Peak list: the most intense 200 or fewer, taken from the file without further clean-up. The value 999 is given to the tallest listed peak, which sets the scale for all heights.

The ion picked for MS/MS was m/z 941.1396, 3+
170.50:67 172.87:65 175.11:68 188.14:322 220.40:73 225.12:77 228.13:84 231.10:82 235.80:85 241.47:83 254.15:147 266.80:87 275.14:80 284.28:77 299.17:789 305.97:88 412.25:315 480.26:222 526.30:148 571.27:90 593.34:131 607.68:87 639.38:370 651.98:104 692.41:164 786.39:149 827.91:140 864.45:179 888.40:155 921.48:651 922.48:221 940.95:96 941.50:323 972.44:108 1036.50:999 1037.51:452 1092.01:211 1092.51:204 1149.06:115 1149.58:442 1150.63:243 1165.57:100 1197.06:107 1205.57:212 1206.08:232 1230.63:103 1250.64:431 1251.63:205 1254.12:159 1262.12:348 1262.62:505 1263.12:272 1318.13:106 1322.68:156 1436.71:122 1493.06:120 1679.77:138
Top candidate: [Carbamidomethyl]-LQLNIVEM[Oxidation]KDENATLDGGDVLFTGR (moderate)
Precursor neutral mass: 2820.397 Da
Ion assignments:
internal-LN 228.13
b2 299.17
b3 412.25
y4 480.26
b4 526.30
y5 593.34
b5 639.38
y6 692.41
b13++ 786.39
b14-H2O++ 827.91
y8 864.45
y9 921.48
y9 13C 922.48
y10 1036.50
y10 13C 1037.51
y20++ 1092.01
y20++ 13C 1092.51
y11 1149.58
y22-NH3++ 1197.06
y22++ 1205.57
y22++ 13C 1206.08
y12 1250.64
y12 13C 1251.63
y23++ 1262.12
y23++ 13C 1262.62
y23++ 13C2 1263.12
b11-CH4SO 1322.68
y16 1679.77

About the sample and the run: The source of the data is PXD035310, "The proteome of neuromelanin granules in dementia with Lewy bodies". The material is from Homo sapiens. Proteolytic enzyme: trypsin. The instrument in this experiment was Orbitrap Fusion Lumos; ions were fragmented by HCD.